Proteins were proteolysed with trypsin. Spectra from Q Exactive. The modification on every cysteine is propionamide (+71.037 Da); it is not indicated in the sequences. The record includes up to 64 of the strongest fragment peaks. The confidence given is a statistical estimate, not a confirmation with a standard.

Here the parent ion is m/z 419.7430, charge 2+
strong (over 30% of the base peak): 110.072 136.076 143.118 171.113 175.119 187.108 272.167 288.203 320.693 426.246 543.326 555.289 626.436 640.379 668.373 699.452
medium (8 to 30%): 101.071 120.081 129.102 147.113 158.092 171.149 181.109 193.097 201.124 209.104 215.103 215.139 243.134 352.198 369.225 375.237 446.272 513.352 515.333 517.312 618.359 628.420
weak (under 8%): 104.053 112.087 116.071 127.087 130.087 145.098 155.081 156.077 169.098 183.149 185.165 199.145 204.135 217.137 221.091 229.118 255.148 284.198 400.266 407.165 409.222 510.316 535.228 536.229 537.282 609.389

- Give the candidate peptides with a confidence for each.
  AVIEGPPR
Probability: 99%
Could also be: none

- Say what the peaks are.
  imm(R-NH3) 112.087
a2 143.118
y1-NH3 158.092
b2 171.113
y1 175.119
y2-NH3 255.148
b3 284.198
y3-NH3 352.198
y3 369.225
y4-NH3 409.222
y4 426.246
y5-H2O 537.282
y5 555.289
y6 668.373

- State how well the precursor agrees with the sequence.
  From the calculated m/z, 419.7427, an error of +0.7 ppm follows.